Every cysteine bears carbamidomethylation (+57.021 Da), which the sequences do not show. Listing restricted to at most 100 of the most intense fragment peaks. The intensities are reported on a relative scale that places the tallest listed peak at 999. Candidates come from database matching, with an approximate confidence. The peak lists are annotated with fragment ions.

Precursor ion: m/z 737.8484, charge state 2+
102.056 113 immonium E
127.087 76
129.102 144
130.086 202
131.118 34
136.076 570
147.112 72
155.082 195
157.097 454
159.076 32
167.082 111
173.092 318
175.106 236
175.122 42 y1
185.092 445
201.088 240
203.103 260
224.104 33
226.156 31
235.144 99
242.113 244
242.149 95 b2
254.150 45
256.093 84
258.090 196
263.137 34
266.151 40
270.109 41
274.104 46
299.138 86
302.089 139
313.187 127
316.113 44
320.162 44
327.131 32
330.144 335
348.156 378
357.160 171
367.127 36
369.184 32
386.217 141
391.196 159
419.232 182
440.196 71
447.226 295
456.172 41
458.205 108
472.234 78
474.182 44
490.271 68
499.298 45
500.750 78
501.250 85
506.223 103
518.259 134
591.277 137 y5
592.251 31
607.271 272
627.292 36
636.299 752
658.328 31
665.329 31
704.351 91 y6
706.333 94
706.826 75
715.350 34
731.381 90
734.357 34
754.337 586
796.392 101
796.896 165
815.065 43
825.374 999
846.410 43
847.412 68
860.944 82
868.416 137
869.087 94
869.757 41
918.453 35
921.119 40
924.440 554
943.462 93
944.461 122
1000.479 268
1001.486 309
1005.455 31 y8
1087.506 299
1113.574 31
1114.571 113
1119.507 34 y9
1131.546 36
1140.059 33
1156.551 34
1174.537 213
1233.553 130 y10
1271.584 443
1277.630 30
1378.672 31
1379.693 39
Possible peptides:
1) LQNNDWLGEETR, probable
Molecular formula: C62H95N19O23
Calculated monoisotopic mass: 1473.6848 Da
Mass error: -1.7 ppm
Matched intensity: 5%
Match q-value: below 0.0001
Order not shown by the fragments: L1-Q2, D5-W6, G8-T11

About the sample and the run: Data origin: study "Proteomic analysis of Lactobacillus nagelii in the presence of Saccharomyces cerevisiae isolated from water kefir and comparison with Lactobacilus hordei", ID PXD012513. Cultures TCA-precipitated, acetone washed, urea lysis with glass-bead disruption, DTT reduction, chloroacetamide alkylation, trypsin digestion, C18 desalting; nanoLC C18 120 min gradient on Q Exactive HF, data-dependent HCD, label-free. Sample details: organism: Liquorilactobacillus hordei; strain: TMW 1.1822; material: whole culture cells; treatment: none (single culture); time: 10 hour; medium: water kefir medium. The peptides result from digestion with trypsin. The instrument was Q Exactive HF, and the fragmentation method was HCD.